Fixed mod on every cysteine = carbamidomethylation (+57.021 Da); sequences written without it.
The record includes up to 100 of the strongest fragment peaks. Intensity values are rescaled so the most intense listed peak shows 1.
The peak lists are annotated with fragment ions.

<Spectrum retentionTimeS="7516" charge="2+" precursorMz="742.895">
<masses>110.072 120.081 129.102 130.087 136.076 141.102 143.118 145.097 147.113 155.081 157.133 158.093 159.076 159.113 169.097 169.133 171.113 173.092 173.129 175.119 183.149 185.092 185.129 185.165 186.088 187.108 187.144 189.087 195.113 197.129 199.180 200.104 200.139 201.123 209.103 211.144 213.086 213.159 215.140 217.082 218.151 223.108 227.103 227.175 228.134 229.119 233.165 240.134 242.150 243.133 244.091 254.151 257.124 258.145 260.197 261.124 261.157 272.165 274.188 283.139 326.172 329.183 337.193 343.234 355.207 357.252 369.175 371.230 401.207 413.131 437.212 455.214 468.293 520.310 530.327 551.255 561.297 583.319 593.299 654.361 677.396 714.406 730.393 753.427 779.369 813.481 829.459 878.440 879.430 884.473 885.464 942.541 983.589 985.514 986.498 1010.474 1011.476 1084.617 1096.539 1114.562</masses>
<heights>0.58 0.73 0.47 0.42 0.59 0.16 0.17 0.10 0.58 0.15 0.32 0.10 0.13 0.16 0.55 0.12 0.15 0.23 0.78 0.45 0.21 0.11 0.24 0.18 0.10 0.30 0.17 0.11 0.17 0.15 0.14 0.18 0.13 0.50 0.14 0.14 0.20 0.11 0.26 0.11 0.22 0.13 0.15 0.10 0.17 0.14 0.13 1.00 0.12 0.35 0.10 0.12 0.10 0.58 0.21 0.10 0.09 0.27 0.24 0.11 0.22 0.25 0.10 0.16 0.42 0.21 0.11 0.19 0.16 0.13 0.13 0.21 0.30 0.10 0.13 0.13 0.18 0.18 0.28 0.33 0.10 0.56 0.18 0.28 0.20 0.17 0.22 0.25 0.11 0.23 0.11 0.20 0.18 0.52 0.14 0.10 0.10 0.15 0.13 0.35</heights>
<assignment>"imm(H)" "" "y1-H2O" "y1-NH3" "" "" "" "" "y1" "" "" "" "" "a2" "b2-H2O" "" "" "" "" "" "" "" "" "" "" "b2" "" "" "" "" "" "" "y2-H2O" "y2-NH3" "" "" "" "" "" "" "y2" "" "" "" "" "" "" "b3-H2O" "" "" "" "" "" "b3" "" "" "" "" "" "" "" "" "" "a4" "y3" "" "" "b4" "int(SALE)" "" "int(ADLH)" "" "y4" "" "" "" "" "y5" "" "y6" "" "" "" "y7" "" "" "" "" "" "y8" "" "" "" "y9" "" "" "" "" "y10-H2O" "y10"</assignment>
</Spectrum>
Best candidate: VSALETMVADLHAK
ID confidence: 99%
PTMs: none | Molecular formula: C64H109N17O21S | Intensity explained: 38% | Bonds covered: 12 of 13 | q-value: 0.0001 | Protein match: ZZ-type domain-containing protein (sqst-1, Q22436) | Position in protein: 149-162 | Order not shown by the fragments: V1-S2

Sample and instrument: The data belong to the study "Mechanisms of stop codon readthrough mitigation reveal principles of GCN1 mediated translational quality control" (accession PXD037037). Organisms in this study: Caenorhabditis elegans and Homo sapiens. The protein sample was treated with trypsin for digestion. Note that the data were acquired on Q Exactive HF with HCD fragmentation.